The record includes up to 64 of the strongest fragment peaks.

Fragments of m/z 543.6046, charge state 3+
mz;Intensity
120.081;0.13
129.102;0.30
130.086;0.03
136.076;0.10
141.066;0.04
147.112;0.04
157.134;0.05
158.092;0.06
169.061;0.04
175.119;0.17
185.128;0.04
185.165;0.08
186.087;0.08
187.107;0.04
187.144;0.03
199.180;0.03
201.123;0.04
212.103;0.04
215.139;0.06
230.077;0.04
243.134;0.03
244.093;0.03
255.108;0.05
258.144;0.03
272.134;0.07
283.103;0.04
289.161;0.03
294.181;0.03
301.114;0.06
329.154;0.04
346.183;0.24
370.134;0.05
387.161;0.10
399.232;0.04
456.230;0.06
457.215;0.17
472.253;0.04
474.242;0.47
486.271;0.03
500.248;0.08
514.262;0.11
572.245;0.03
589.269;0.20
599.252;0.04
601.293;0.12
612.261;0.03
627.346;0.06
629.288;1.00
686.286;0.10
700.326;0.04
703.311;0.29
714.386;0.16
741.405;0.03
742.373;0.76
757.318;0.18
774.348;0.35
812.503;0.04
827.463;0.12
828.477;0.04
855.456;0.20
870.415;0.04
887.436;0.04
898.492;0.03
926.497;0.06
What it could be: {"DDRIEIIANDQGNR": "very strong, 99%"}
Modified residues: none
Formula: C65H109N23O26
Calculated mass: 1627.7914 Da
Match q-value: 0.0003
Neutral mass: 1627.792 Da
Order not shown by the fragments: D1-R3
Matched peaks:
157.13,internal IA-CO
158.09,y1-NH3
175.12,y1
185.13,internal IA
186.09,internal AN
215.14,internal IE-CO
230.08,internal ND
243.13,internal IE
244.09,internal DQ
272.13,y2-NH3
289.16,y2
301.11,internal AND
329.15,y3-NH3
346.18,y3
370.13,b3-NH3
387.16,b3
399.23,internal RIE
456.23,y4-H2O
457.22,y4-NH3
472.25,a4
474.24,y4
500.25,b4
514.26,internal DRIE
572.25,y5-NH3
589.27,y5
601.29,a5
612.26,b5-NH3
629.29,b5
686.29,y6-NH3
703.31,y6
742.37,b6
757.32,y7-NH3
774.35,y7
827.46,a7
855.46,b7
887.44,y8
926.50,b8

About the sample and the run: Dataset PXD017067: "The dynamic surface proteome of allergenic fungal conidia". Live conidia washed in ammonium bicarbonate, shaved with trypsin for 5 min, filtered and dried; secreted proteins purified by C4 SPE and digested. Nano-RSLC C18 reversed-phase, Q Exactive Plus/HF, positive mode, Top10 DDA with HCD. Sample conditions: organism: Alternaria alternata; material: resting conidia. Cleavage enzyme: trypsin.